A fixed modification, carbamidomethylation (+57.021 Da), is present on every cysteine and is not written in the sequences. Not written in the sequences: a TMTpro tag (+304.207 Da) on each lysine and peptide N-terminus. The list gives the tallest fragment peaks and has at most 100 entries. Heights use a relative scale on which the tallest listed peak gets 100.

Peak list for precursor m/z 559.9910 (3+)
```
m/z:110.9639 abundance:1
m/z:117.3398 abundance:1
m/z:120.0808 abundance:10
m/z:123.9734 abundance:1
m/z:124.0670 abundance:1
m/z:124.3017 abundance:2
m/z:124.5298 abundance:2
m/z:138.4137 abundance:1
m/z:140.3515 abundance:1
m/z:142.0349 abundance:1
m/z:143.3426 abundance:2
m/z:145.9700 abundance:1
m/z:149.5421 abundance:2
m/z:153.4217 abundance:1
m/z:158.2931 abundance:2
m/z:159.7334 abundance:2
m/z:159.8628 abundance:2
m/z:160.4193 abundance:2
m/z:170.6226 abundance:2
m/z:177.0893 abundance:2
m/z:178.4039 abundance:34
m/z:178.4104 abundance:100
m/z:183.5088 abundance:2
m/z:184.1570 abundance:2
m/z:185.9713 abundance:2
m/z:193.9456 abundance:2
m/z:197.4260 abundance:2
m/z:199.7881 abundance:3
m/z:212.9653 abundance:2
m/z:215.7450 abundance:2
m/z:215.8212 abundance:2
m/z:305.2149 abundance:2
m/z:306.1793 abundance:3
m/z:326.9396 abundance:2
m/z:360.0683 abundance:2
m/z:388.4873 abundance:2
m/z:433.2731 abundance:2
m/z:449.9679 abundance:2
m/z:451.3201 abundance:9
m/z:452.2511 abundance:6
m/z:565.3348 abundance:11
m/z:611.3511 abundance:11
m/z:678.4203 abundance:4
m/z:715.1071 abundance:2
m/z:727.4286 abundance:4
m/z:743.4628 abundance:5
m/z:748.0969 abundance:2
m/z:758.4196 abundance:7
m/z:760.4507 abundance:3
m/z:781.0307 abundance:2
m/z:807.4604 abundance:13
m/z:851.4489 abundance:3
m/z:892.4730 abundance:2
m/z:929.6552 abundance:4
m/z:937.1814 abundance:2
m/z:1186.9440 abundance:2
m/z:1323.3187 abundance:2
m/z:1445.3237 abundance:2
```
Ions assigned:
ion	m/z
y1 +K	451.3201
y2 +C	611.3511
y2++	306.1793
y3 +F	758.4196
b1 +M[Oxidation]	452.2511
b2 +L	565.3348
b3 +L	678.4203
b4 +E	807.4604
b4-CH4SO	743.4628
imm F	120.0808
cleaved tag	305.2149
Peptide candidates:
1. M[Oxidation]LLELFCK [0.99]
Formula: C64[13C]14H130N12[15N]4O19S2; Theoretical neutral mass: 1676.9491 Da; Error: +1.3 ppm; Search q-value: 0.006; Source protein: Glutathione S-transferase omega-2 (GSTO2, Q9H4Y5); Residues: 115-122; Species: Homo sapiens; Neutral mass: 1676.951 Da; Stretches of unproven order: none

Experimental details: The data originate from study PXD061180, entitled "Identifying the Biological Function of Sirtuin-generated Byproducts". Source organism: Homo sapiens. The sample: strain: HCT116; material: cell lysate; extract: soluble fraction after 48-58 °C heat gradient; multiplexed treatments: water control, O-acetyl-ADP-ribose, ADP-ribose, nicotinamide, NAD, AMP (1 mM each). The proteins underwent trypsin digestion. Run on Orbitrap Fusion Lumos, fragmented with HCD.